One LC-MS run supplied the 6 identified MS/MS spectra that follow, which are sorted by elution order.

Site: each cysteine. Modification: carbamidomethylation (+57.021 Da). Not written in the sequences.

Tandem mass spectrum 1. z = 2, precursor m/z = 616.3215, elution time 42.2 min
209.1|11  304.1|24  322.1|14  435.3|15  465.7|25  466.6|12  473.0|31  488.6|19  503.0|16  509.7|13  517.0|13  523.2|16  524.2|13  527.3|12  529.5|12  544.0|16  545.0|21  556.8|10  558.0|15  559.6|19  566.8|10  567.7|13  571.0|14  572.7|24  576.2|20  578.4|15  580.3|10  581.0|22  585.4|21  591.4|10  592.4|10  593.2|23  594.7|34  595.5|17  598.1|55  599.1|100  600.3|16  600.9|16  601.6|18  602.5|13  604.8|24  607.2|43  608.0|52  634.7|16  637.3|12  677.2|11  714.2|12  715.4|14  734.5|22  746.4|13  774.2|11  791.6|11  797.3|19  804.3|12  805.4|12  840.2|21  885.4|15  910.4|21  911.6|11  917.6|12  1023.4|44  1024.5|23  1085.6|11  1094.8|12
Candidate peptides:
1. HALIGYDDLSK, very strong
Fragment ions:
209.1 b2+
304.1 b3-H2O+
322.1 b3+
435.3 b4+
607.2 p-H2O++
637.3 b6-H2O+
797.3 y7+
885.4 b8+
910.4 y8+
911.6 y8+ isotope
1023.4 y9+
1024.5 y9+ isotope
1085.6 b10+

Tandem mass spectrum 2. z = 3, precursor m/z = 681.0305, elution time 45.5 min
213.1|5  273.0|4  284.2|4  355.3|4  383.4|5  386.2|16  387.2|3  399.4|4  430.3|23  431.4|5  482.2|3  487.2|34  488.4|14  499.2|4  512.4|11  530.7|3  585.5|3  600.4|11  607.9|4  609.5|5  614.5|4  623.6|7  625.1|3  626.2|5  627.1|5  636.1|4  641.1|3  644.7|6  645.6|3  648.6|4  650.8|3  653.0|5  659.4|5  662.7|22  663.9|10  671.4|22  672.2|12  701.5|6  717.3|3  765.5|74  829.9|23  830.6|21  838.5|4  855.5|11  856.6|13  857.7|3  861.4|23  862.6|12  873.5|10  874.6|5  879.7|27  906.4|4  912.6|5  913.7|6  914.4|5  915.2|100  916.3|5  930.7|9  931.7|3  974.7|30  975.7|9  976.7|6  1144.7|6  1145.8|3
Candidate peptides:
1. VIAVEPADSPVLSGGNPGPHK, strong
Fragment ions:
213.1 b2+
383.4 b4+
482.2 y10++
512.4 b5+
609.5 b6+
765.5 y16++
829.9 y17++
879.7 b19++ or y18++
915.2 y19++

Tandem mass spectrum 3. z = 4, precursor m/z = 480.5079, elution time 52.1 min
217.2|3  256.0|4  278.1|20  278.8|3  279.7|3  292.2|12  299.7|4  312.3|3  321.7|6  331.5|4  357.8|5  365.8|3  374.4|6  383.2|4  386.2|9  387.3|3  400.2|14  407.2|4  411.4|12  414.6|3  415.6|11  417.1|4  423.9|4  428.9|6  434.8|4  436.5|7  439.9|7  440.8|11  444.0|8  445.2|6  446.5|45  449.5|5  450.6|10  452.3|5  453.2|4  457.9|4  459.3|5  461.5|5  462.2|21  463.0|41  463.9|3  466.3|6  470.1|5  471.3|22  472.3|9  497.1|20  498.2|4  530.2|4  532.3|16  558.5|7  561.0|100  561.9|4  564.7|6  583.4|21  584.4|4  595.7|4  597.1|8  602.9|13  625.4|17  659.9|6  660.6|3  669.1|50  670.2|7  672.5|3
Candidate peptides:
1. IKELVSEGAYDGVVFHR, very strong
Fragment ions:
292.2 b5++
400.2 b7++
446.5 y12+++
459.3 y3+
497.1 y8++
532.3 y9++
561.0 y10++
583.4 b5+
584.4 b5+ isotope
625.4 y11++
669.1 y12++

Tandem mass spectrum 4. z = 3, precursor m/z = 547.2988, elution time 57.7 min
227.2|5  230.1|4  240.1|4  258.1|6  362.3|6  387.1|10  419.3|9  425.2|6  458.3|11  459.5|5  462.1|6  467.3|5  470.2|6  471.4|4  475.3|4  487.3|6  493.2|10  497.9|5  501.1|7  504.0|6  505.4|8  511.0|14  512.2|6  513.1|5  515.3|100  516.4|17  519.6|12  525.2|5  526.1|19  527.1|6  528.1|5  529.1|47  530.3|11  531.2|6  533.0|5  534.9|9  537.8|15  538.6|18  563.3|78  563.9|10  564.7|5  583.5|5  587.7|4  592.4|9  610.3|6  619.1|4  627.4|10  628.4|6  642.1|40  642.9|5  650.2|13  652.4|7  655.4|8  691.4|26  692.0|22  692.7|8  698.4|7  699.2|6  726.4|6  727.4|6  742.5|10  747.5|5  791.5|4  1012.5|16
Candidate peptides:
1. LLDQGQAGDNIGALVR, very strong
Fragment ions:
227.2 b2+
458.3 y4+
470.2 b4+
493.2 y10++
515.3 y5+
516.4 y5+ isotope
563.3 b11++
627.4 b13++
650.2 y13++
655.4 b6+
726.4 b7+
742.5 y7+
1012.5 b10+

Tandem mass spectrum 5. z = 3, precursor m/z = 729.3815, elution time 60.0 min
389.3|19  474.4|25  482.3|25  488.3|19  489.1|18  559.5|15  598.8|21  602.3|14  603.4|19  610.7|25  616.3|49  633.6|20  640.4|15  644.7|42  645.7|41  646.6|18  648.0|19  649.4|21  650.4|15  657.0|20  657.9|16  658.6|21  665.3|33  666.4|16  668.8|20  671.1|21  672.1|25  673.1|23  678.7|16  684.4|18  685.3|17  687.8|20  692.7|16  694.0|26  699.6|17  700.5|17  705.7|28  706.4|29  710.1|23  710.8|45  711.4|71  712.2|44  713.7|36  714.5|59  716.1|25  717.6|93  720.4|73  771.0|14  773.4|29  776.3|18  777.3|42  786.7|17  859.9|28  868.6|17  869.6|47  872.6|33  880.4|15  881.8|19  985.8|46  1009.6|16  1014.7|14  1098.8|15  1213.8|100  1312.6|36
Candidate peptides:
1. SASGFGIRLDGGTSYTGAVITR, very strong
Fragment ions:
389.3 y3+
488.3 y4+
559.5 y5+
602.3 b7-H2O+
610.7 b13++
616.3 y6+
648.0 y19+++
649.4 y13++
700.5 y7-NH3+ or y21+++
717.6 y7+
776.3 b8+
880.4 y8+
1014.7 y20++

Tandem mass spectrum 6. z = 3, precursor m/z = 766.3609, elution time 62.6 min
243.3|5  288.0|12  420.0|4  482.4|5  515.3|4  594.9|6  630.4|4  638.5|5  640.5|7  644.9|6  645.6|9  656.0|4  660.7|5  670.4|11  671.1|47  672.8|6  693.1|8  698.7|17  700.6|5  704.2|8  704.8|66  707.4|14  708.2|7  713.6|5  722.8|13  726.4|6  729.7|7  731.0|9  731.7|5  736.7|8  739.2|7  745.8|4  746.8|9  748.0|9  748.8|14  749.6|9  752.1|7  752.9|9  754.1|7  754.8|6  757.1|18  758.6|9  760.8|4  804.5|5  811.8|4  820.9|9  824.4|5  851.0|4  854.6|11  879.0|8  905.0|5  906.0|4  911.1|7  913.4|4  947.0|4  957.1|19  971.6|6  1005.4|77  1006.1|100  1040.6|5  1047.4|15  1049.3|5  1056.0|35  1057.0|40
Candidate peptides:
1. SVTPSADYKYDTDFGNEFLK, strong
Fragment ions:
288.0 b3+
671.1 y17+++
707.4 y6+
708.2 y6+ isotope
722.8 b13++
824.4 b15++
854.6 y7+
913.4 y15++
957.1 y16++
1005.4 y17++
1047.4 y18-NH3++ or y18-H2O++
1056.0 y18++

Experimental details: Cleavage enzyme: trypsin. Mass spectrometer: LTQ Orbitrap Elite. Fragment m/z values are accurate only to about 0.5.